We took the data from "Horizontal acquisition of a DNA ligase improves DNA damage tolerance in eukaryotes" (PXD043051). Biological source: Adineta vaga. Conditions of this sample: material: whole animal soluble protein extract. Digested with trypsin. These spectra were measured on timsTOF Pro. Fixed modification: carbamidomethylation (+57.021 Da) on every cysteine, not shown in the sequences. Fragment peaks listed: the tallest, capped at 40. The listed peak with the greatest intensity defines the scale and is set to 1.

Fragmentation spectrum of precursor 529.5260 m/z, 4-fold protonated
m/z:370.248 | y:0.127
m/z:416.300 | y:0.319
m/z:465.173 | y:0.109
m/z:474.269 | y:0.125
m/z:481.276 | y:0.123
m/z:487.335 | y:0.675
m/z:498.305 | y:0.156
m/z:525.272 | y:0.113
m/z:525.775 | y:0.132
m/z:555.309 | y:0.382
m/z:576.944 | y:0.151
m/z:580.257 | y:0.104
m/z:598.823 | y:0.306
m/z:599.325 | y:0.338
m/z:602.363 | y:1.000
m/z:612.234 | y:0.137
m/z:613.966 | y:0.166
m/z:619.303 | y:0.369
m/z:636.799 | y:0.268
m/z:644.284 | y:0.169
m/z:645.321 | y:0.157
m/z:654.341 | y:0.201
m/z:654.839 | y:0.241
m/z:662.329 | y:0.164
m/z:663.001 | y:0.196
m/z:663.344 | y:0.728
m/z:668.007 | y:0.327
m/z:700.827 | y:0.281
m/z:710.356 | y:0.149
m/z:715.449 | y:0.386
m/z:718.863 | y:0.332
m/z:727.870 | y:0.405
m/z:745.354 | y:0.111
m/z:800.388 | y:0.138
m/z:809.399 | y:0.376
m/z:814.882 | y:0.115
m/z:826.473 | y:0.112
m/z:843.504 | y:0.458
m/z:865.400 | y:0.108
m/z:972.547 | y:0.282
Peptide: LKQQYEESHEQIDALRK (prob. 0.50); alternatively IKQQYEESHEQIDALRK (prob. 0.50)
The sequence fits with Ile and with Leu.
Precursor neutral mass: 2114.075 Da
Fragment ions, assuming the first: 602.36 is y5; 663.34 is y11++; 487.34 is y4; 843.50 is y7; 727.87 is y12++; 715.45 is y6; 555.31 is y9++; 809.40 is y13++; 599.33 is y10++ isotope; 718.86 is y12-H2O++; 668.01 is y16+++; 416.30 is y3; 598.82 is y10++; 972.55 is y8; 700.83 is b11++; 636.80 is b10++; 654.84 is y11-NH3++; 654.34 is y11-H2O++; 498.31 is b4; 800.39 is y13-H2O++; 370.25 is b3; 481.28 is b4-NH3; 814.88 is b13++; 525.27 is precursor-NH3++++; 826.47 is y7-NH3